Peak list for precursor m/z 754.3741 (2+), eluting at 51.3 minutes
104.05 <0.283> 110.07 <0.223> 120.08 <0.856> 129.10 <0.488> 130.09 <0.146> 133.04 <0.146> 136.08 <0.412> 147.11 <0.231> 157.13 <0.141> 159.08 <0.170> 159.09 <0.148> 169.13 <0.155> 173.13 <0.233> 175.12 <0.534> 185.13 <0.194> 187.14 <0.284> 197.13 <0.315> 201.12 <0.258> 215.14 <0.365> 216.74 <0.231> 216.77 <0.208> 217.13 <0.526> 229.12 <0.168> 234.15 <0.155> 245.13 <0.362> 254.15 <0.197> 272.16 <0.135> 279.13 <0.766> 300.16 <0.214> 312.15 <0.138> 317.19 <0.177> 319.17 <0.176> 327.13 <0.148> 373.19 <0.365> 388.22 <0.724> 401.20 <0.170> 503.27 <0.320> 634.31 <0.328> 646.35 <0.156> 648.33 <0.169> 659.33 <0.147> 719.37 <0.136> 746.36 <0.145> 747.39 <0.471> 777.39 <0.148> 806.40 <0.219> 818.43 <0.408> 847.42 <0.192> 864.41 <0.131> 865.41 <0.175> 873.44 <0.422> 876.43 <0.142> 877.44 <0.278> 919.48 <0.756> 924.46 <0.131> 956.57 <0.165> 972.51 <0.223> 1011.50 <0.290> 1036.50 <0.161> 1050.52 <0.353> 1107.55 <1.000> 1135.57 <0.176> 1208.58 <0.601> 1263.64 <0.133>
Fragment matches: 175.12 is y1; 317.19 is y3; 503.27 is y4; 634.31 is y5; 747.39 is y6; 818.43 is y7; 919.48 is y8; 1050.52 is y9; 1107.55 is y10; 1208.58 is y11; 300.16 is b3; 401.20 is b4; 159.08 is a2; 272.16 is a3; 104.05 is Imm-M; 159.09 is Imm-W
Sequences that fit:
1. ADITGMTALMWAAR 99%
Mass error: +0.9 ppm
Explained intensity: 33%
Bond coverage: 10 of 13
Observed mass: 1506.734 Da

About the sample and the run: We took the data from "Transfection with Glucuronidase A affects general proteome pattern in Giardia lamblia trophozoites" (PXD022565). The sample originates from Giardia duodenalis assemblage B. Recorded for this sample: strain: WBC6; material: trophozoites; genotype: wild type (untransfected); medium: modified TYI-S-33. Digestion protease: trypsin. Acquisition: HCD on Q Exactive HF.